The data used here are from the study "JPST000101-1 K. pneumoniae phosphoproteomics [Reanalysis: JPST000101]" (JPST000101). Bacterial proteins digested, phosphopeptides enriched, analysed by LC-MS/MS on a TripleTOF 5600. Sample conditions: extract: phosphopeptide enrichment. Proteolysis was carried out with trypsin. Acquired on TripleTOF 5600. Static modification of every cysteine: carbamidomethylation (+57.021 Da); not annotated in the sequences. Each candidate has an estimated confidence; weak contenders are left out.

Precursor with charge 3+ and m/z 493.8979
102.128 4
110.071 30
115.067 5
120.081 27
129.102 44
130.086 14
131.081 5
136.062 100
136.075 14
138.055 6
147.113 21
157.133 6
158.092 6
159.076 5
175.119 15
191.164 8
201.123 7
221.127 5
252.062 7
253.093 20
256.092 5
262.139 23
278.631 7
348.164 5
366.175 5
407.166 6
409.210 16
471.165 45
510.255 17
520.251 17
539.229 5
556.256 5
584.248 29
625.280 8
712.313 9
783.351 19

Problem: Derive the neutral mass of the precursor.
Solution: 1478.672 Da = 3 × (m/z − 1.00728).

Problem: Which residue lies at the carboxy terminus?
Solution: Lysine, symbol K.

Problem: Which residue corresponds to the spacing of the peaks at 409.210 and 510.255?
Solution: It works out to 101.045, which fits threonine (T) (residue mass 101.048).

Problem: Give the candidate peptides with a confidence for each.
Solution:
1. AM(+15.99)HDLIASDTFDK, almost certain

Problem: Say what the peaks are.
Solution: immonium H at 110.071 | immonium F at 120.081 | y1-H2O at 129.102 | y1-NH3 at 130.086 | internal AS-CO at 131.081 | y1 at 147.113 | internal AS at 159.076 | internal HD at 253.093 | y2 at 262.139 | internal HDL at 366.175 | b4-CH4SO at 407.166 | y3 at 409.210 | b4 at 471.165 | y4 at 510.255 | b5-CH4SO at 520.251 | a5 at 556.256 | b5 at 584.248 | y5 at 625.280 | y6 at 712.313 | y7 at 783.351

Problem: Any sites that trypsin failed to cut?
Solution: No.

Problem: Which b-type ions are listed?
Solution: b4 and b5.

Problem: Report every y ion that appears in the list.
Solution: y1, y2, y3, y4, y5, y6 and y7.